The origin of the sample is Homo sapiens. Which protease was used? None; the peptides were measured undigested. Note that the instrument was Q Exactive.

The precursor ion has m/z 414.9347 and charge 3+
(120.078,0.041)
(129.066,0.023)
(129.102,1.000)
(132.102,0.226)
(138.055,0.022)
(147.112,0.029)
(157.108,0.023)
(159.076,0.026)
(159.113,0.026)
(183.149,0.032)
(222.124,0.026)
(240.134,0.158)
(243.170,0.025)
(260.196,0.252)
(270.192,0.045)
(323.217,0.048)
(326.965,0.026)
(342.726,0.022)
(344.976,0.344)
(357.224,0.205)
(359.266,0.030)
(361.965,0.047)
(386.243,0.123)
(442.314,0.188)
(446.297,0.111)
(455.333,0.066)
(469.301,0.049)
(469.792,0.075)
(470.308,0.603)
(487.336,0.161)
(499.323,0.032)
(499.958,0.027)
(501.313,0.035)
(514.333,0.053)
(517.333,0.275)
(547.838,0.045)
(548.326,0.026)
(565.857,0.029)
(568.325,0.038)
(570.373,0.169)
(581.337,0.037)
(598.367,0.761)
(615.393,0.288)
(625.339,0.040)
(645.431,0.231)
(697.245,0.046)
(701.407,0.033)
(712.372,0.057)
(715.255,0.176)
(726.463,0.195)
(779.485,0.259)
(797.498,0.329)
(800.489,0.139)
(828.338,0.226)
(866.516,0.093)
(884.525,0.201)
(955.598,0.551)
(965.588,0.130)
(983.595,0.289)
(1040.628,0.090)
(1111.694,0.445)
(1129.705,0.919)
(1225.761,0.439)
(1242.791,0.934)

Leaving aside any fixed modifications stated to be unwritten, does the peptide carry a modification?
No, none to report.

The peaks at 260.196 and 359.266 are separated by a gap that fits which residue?
The gap equals 99.070 and corresponds to valine (V), which has a residue mass of 99.068.

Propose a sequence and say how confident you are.
RISLQKASVKL
Estimated confidence: confident
Other candidates: none in contention

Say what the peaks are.
132.102 [y1]; 159.076 [int(AS)]; 243.170 [y2-NH3]; 260.196 [y2]; 270.192 [b2]; 323.217 [y6++]; 357.224 [b3]; 359.266 [y3]; 442.314 [a4]; 446.297 [y4]; 470.308 [b4]; 499.323 [y5-H2O]; 517.333 [y5]; 547.838 [b10-NH3++]; 570.373 [a5]; 581.337 [b5-NH3]; 598.367 [b5]; 645.431 [y6]; 726.463 [b6]; 779.485 [b7-H2O]; 797.498 [b7]; 866.516 [b8-H2O]; 884.525 [b8]; 955.598 [y9-H2O]; 965.588 [b9-H2O]; 983.595 [b9]; 1111.694 [b10]; 1242.791 [precursor]

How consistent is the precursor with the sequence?
With a calculated m/z of 414.9346, the error comes to +0.3 ppm.

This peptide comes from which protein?
F-BAR and double SH3 domains protein 2 (FCHSD2, O94868), residues 183 to 193.

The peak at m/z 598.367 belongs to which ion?
That peak, m/z 598.367, is b5: the first 5 residues (RISLQ), charge 1+.

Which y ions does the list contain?
y1, y2, y3, y4, y5 and y6.